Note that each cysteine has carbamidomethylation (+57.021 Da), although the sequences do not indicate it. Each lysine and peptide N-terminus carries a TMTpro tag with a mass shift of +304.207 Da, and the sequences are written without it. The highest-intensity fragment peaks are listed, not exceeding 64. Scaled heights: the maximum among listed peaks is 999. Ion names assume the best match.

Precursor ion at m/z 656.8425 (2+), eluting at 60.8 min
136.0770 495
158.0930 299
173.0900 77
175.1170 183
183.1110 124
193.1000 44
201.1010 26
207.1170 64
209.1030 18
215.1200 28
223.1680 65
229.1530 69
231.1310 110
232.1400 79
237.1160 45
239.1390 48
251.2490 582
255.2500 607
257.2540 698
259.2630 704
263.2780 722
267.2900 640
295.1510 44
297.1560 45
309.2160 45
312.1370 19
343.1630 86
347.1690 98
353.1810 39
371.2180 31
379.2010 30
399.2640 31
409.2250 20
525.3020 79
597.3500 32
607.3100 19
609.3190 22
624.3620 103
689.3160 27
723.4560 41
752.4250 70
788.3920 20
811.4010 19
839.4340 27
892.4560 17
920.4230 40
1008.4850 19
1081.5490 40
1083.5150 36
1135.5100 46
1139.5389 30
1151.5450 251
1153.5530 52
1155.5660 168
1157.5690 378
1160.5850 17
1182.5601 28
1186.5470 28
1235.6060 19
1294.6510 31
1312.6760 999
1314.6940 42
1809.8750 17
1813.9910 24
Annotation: {"prec": 1312.6760, "imm(Y)": 136.0770, "y1-NH3": 158.0930, "y1": 175.1170, "b3": 624.3620, "y3": 347.1690, "y2": 232.1400, "b2": 525.3020, "b4": 752.4250, "b7": 1081.5490, "y6": 689.3160, "y7": 788.3920}
Proposed sequence: GYVQVDDGR [0.99]
Modified residues: only the fixed ones
Molecular formula: C50[13C]7H90N14[15N]2O19
Calculated monoisotopic mass: 1311.6744 Da
Error: -3.0 ppm
Backbone bonds with an ion: 6 of 8
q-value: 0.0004
Observed mass: 1311.670 Da

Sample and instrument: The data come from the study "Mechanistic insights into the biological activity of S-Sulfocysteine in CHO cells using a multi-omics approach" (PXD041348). Organism(s): Cricetulus griseus. Conditions of this sample: run type: fraction series; strain: CHO-K1 GS; material: cells; extract: tryptic peptides, high pH reversed-phase fraction; fraction: fraction 1. Digest: trypsin. Source instrument: timsTOF Pro.